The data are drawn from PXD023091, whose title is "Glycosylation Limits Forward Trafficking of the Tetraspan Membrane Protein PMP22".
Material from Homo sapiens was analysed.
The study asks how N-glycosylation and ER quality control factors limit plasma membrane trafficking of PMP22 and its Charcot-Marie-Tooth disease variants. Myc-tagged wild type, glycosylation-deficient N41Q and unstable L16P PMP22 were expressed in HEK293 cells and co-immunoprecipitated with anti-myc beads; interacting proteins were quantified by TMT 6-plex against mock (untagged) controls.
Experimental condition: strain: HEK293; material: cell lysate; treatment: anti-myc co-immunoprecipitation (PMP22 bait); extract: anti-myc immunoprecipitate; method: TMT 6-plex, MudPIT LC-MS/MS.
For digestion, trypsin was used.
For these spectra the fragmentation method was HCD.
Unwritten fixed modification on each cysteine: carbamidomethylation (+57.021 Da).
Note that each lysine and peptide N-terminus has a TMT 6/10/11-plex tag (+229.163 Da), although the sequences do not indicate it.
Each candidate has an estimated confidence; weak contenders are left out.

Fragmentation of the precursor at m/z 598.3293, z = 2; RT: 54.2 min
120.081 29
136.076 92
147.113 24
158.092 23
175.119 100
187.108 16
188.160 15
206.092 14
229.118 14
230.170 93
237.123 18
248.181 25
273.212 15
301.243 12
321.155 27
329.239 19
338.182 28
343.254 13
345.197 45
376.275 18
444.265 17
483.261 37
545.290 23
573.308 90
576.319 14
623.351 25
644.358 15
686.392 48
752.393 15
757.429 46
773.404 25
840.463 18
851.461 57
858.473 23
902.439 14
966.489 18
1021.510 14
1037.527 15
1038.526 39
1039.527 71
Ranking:
1. DVEIATYR: 99%
PTMs: only the fixed ones | Chemical formula: C50[13C]4H87N12[15N]O17 | Calculated monoisotopic mass: 1194.6447 Da | Error: -0.6 ppm | Bond coverage: 7 of 7
Peak identities: immonium Y = 136.076, y_1-NH3 = 158.092, y_1 = 175.119, int(VE) = 229.118, whole tag = 230.170, y_2-NH3 = 321.155, y_2 = 338.182, b_1 = 345.197, b_2 = 444.265, b_3 = 573.308, y_5 = 623.351, b_4 = 686.392, y_6 = 752.393, b_5 = 757.429, b_6-H2O = 840.463, y_7 = 851.461, b_6 = 858.473